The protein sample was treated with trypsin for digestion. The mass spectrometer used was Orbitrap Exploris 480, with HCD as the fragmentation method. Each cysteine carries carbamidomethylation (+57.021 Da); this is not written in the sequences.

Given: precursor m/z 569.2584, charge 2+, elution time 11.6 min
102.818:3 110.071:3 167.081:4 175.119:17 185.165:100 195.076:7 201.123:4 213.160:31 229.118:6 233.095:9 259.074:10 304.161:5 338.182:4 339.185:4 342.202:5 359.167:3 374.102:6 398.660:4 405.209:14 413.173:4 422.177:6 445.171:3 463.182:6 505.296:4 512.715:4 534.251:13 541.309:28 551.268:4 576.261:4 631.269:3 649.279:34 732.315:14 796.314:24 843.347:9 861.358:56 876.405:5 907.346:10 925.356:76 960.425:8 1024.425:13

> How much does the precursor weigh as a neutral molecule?
The neutral mass is 1136.502 Da, from (m/z − 1.00728) × 2.

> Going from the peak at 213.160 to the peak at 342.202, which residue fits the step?
The gap comes to 129.042. The residue that fits is glutamate (E), residue mass 129.043.

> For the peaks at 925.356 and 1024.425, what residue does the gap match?
The separation is 99.069, consistent with valine (V) at residue mass 99.068.

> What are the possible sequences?
LVEM[+15.9949]DETER
Confidence: 99%

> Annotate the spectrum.
m/z 175.119: y1
m/z 185.165: a2
m/z 201.123: internal VE-CO
m/z 213.160: b2
m/z 229.118: internal VE
m/z 304.161: y2
m/z 342.202: b3
m/z 398.660: y6^2+
m/z 405.209: y3
m/z 463.182: y7^2+
m/z 512.715: y8^2+
m/z 534.251: y4
m/z 631.269: y5-H2O
m/z 649.279: y5
m/z 732.315: y6-CH4SO
m/z 796.314: y6
m/z 861.358: y7-CH4SO
m/z 907.346: y7-H2O
m/z 925.356: y7
m/z 960.425: y8-CH4SO
m/z 1024.425: y8

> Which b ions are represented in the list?
b2 and b3.

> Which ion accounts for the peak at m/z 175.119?
Ion: y1. m/z: 175.119. Corresponds to the last residue (R), charge 1+.